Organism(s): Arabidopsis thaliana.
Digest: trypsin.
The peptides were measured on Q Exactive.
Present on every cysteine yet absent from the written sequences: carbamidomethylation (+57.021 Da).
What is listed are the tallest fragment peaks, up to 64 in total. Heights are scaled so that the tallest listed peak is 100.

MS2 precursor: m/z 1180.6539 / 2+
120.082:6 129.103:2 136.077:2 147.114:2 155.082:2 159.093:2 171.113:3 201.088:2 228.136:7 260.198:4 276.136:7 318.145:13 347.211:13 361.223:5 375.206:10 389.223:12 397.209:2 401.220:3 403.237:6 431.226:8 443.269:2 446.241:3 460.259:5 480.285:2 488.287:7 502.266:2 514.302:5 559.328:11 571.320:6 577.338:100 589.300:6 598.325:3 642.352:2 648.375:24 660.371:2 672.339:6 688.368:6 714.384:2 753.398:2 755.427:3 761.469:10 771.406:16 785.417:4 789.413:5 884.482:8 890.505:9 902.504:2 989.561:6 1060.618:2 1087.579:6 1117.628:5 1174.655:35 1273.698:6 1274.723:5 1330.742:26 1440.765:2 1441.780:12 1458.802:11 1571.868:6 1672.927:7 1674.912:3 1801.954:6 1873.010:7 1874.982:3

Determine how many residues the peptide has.
Number of residues: 24.

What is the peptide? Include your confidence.
VAGFIAETIQGVGGAVELAPGYLK
P(correct): 99%

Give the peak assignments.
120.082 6 immonium F
129.103 2 y1-H2O
136.077 2 immonium Y
147.114 2 y1
155.082 2 internal-PG
159.093 2 ?
171.113 3 b2
201.088 2 internal-AE
228.136 7 b3
260.198 4 y2
276.136 7 internal-AGF
318.145 13 internal-PGY
347.211 13 a4
361.223 5 ?
375.206 10 b4
389.223 12 internal-AGFI
397.209 2 ?
401.220 3 ?
403.237 6 ?
431.226 8 ?
443.269 2 ?
446.241 3 ?
460.259 5 ?
480.285 2 y4
488.287 7 b5
502.266 2 ?
514.302 5 ?
559.328 11 b6
571.320 6 ?
577.338 100 y5
589.300 6 ?
598.325 3 ?
642.352 2 ?
648.375 24 y6
660.371 2 a7
672.339 6 ?
688.368 6 b7
714.384 2 ?
753.398 2 ?
755.427 3 ?
761.469 10 y7
771.406 16 b8-H2O
785.417 4 ?
789.413 5 b8
884.482 8 b9-H2O
890.505 9 y8
902.504 2 b9
989.561 6 y9
1060.618 2 y10
1087.579 6 b11
1117.628 5 y11
1174.655 35 y12
1273.698 6 y13
1274.723 5 ?
1330.742 26 y14
1440.765 2 y15-H2O
1441.780 12 y15-NH3
1458.802 11 y15
1571.868 6 y16
1672.927 7 y17
1674.912 3 ?
1801.954 6 y18
1873.010 7 y19
1874.982 3 ?

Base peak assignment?
You are looking at y5 at m/z 577.338, which corresponds to the last 5 residues (PGYLK), charge 1+.